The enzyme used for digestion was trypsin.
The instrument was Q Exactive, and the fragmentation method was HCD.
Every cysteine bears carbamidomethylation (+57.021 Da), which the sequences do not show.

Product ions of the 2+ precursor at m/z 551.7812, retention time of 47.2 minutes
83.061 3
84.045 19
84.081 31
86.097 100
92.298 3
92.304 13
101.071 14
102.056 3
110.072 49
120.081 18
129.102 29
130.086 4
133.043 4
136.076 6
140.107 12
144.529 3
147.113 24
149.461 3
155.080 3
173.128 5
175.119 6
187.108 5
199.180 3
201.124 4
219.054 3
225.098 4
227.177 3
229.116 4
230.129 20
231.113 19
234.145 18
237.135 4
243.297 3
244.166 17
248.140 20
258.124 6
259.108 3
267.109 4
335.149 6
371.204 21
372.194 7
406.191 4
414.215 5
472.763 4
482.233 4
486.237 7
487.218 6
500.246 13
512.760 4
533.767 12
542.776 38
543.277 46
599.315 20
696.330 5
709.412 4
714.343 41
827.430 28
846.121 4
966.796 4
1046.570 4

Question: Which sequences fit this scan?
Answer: QFLDVEHSK [0.99]

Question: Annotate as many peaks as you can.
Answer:
147.11  y1
234.15  y2
371.20  y3
500.25  y4
599.32  y5
714.34  y6
827.43  y7
414.22  y7++
129.10  y1-H2O
130.09  y1-NH3
482.23  y4-H2O
696.33  y6-H2O
258.12  b2-H2O
259.11  b2-NH3
372.19  b3-NH3
486.24  b4-H2O
487.22  b4-NH3
101.07  a1
248.14  a2
542.78  precursor-H2O++
201.12  int LD-CO
225.10  int HS
229.12  int LD
267.11  int EH
84.05  immonium E-H2O
84.08  immonium K-NH3
86.10  immonium L/I
102.06  immonium E
110.07  immonium H
120.08  immonium F
543.28  precursor-H2O++ isotope

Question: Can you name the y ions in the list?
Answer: y1, y2, y3, y4, y5, y6 and y7.